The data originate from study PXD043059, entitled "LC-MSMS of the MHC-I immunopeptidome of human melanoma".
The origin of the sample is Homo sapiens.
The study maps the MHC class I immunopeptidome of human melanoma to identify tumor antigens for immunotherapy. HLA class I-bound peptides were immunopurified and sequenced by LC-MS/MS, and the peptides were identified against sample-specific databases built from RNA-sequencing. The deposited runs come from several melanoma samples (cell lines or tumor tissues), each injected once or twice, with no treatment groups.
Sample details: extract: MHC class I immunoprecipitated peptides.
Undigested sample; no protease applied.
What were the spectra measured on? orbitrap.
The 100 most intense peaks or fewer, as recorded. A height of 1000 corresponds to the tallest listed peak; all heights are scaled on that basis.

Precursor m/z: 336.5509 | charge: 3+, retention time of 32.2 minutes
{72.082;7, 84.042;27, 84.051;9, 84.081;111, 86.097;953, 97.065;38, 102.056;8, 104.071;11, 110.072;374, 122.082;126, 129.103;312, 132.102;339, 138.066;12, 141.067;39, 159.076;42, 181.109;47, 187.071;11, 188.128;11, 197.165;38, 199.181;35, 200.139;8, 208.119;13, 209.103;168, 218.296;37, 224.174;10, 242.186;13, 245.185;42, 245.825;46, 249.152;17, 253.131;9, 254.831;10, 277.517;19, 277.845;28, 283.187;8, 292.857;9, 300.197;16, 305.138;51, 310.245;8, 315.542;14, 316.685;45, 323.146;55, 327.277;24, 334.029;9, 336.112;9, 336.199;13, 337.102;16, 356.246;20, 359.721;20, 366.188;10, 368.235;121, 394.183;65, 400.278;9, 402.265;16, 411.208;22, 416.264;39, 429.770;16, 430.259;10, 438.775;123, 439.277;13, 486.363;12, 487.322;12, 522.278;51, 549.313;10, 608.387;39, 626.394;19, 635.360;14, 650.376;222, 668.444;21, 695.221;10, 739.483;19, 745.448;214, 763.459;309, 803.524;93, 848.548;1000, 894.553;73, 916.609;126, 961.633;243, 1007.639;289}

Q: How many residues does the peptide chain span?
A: It has 9 residues.

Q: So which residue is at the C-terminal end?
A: L/I, leucine or isoleucine.

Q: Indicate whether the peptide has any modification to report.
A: No reportable modification.

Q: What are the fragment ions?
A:
mz,ion
84.081,immonium K-NH3
86.097,immonium L/I
110.072,immonium H
132.102,y_1
181.109,a_2
200.139,internal AK
209.103,b_2
242.186,internal KI
245.185,y_2
253.131,b_5-NH3^2
305.138,b_3-H2O
316.685,b_6-H2O^2
323.146,b_3
366.188,a_4
394.183,b_4
400.278,y_7^2
429.770,b_8-H2O^2
430.259,b_8-NH3^2
438.775,b_8^2
439.277,b_8^2 M+1
486.363,y_4
522.278,b_5
650.376,b_6
745.448,b_7-H2O
763.459,b_7
1007.639,parent

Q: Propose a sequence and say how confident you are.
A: HANAKKILL
Reliability: almost certain, 99%
Alternatives: none found